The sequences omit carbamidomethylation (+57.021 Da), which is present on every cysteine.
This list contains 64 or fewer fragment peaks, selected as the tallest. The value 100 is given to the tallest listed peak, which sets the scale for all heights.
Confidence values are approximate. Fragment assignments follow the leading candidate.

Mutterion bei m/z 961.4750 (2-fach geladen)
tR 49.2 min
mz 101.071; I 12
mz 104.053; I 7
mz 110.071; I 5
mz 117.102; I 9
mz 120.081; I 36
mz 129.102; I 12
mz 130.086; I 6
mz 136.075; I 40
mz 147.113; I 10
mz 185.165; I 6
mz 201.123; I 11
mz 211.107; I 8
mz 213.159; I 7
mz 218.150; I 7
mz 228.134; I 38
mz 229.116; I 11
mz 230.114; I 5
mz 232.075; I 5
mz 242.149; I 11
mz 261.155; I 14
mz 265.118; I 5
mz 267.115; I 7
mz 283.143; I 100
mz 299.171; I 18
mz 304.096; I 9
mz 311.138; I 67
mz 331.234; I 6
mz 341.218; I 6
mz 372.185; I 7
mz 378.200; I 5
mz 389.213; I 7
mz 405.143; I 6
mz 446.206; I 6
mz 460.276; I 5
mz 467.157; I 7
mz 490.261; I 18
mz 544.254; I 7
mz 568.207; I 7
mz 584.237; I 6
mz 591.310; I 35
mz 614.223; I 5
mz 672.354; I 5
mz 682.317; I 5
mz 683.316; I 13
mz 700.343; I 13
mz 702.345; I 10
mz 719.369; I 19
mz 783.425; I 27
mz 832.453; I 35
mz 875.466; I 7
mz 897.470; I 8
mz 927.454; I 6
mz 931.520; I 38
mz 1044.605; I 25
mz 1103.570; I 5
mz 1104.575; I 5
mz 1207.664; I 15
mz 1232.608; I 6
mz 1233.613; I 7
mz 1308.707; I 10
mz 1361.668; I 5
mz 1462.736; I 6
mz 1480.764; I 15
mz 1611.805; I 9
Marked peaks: {"147.113": "y1+", "261.155": "y2+", "389.213": "y3+", "490.261": "y4+", "591.310": "y5+", "719.369": "y6+", "832.453": "y7+", "931.520": "y8+", "1044.605": "y9+", "1207.664": "y10+", "1308.707": "y11+", "1480.764": "y13+", "1611.805": "y14+", "311.138": "b2+", "614.223": "b5+", "129.102": "y1-H2O+", "130.086": "y1-NH3+", "372.185": "y3-NH3+", "702.345": "y6-NH3+", "1462.736": "y13-H2O+", "283.143": "a2+", "185.165": "internal IV-CO", "213.159": "internal IV", "230.114": "internal QT", "242.149": "internal LQ", "265.118": "internal TY", "304.096": "internal MGD", "341.218": "internal VLQ", "378.200": "internal TYI", "405.143": "internal MGDT", "467.157": "internal YMGD", "101.071": "Q immonium", "104.053": "M immonium", "120.081": "F immonium", "136.075": "Y immonium"}
What it could be:
1) FYMGDTYIVLQTTQNK	99%
Mods: none
Calculated mass: 1920.9292 Da
Error: +3.3 ppm
Backbone bonds with an ion: 13 of 15
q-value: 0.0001
Observed mass: 1920.935 Da

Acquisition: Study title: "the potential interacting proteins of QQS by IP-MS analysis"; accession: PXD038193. Sample organism: Arabidopsis thaliana. Cleavage enzyme: trypsin. The peptide ions were fragmented by HCD; the mass spectrometer was LTQ.